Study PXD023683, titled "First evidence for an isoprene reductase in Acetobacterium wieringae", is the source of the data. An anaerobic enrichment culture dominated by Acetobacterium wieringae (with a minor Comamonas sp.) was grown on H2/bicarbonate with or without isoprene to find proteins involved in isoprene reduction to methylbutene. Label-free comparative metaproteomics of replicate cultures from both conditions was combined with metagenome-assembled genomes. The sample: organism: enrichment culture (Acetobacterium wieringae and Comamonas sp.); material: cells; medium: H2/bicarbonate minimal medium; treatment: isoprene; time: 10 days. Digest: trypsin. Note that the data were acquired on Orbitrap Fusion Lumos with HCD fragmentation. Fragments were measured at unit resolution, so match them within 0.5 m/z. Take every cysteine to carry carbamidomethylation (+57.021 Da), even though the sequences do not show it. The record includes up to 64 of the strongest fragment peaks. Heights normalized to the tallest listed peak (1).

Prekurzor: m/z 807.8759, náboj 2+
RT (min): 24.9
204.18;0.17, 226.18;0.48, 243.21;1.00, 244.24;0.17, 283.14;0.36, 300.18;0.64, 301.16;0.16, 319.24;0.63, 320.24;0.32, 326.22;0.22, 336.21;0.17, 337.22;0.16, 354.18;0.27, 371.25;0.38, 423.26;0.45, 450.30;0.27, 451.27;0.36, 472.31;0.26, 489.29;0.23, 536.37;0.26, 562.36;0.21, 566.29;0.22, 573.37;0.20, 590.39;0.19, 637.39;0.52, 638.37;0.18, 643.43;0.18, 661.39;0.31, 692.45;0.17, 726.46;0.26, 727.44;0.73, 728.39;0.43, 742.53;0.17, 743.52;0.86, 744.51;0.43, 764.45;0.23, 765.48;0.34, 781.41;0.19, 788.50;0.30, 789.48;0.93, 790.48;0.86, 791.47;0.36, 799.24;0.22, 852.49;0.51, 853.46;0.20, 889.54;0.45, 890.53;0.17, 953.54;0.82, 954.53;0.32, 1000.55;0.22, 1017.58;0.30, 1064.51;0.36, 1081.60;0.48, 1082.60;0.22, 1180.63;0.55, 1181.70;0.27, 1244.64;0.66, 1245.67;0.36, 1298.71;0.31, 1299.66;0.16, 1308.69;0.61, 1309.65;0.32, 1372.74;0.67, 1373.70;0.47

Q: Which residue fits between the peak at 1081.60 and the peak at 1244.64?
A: The interval measures 163.04 and matches tyrosine (Y), residue mass 163.06.

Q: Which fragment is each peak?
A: b2 243.21; y8 953.54; y12 1372.74; y10 1244.64; b3 300.18; y5 637.39; y7 852.49; b2-NH3 226.18; y9 1081.60; y12 M+1 1373.70; y3 423.26; b4 371.25; b3-NH3 283.14; y10 M+1 1245.67; y6 765.48; y8 M+1 954.53; b4-NH3 354.18; y4 536.37; y9 M+1 1082.60; p-H2O^2 799.24; y7 M+1 853.46; y5 M+1 638.37

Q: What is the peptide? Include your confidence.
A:
* NQGAYQTSQTLM(ox)EK (99%)

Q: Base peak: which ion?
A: For m/z 243.21, the assignment is b2: the first 2 residues (NQ), charge 1+.

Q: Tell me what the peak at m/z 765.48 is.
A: Identity of m/z 765.48: y6 - the last 6 residues (QTLMEK), charge 1+.

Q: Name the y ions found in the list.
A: y3, y4, y5, y6, y7, y8, y9, y10 and y12.

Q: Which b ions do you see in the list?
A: b2, b3 and b4.